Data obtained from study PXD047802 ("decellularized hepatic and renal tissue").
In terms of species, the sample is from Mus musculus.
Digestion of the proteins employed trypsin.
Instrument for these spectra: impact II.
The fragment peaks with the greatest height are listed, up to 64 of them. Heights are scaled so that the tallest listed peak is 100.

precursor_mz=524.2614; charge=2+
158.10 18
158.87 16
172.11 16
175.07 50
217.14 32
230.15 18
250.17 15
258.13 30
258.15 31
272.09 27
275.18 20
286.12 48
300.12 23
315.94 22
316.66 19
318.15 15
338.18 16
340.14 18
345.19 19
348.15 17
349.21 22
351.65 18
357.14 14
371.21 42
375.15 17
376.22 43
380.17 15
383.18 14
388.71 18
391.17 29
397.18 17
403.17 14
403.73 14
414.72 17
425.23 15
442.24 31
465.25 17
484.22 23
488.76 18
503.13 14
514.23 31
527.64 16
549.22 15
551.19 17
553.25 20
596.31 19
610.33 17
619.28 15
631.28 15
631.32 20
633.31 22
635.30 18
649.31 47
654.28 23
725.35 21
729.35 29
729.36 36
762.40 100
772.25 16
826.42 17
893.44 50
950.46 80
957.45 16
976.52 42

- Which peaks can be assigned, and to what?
  y3 at 376.22, y6 at 649.31, y7 at 762.40, y8 at 893.44, y9 at 950.46, b3 at 286.12, b5 at 514.23, y2-NH3 at 258.15, b7-H2O at 654.28, a3 at 258.13

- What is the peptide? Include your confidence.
  - PGMIDSATQK, probability 99%

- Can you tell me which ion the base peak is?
  The annotation at m/z 762.40 is y7, which stands for the last 7 residues (IDSATQK), charge 1+.